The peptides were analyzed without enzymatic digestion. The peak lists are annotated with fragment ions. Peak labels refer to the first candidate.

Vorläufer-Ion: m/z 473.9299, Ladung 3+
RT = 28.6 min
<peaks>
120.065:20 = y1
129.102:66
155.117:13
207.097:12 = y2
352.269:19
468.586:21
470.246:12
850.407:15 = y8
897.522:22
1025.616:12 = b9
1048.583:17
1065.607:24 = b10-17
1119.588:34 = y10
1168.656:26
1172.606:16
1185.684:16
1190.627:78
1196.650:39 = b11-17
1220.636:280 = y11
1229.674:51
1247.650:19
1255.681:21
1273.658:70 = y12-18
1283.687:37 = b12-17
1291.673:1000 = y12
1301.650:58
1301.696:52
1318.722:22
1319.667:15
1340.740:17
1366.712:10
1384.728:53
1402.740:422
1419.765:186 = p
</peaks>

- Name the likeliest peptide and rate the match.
  KATLRIARDGMST
Conf.: 99%

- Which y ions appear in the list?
  y1, y2, y8, y10, y11 and y12.

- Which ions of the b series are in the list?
  b9.